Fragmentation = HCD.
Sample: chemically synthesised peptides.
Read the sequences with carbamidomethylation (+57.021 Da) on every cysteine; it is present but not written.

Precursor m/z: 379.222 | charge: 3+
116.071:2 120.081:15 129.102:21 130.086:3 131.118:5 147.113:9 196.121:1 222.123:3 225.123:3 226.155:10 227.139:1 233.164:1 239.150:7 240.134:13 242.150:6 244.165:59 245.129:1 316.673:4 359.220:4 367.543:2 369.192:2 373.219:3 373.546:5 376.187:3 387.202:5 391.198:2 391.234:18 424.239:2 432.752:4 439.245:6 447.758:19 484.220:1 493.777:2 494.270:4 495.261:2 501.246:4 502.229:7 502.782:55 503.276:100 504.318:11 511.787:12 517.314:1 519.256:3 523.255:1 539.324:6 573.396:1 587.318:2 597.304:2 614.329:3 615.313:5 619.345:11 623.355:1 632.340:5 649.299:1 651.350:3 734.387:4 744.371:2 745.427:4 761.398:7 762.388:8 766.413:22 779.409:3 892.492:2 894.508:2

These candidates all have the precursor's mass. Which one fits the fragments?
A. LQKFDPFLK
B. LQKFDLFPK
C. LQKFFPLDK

(B)
b and y ions matched to peaks: 11 for A, 17 for B and 8 for C.

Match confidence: 0.99
Fragment ions: F immonium at 120.081, y(1)-H2O at 129.102, y(1)-NH3 at 130.086, y(1) at 147.113, y(3)++ at 196.121, b(2)-NH3 at 225.123, y(2)-H2O at 226.155, y(2)-NH3 at 227.139, b(2) at 242.150, y(2) at 244.165, FP internal at 245.129, b(5)++ at 316.673, b(6)++ at 373.219, p-NH3+++ at 373.546, FDL internal at 376.187, KFD internal at 391.198, y(3) at 391.234, y(7)-NH3++ at 439.245, y(7)++ at 447.758, y(8)-H2O++ at 502.782, y(8)-NH3++ at 503.276, y(4) at 504.318, y(8)++ at 511.787, b(4) at 517.314, QKFD internal at 519.256, FDLF internal at 523.255, b(5)-H2O at 614.329, b(5)-NH3 at 615.313, y(5) at 619.345, b(5) at 632.340, b(6) at 745.427, y(6) at 766.413, b(7) at 892.492, y(7) at 894.508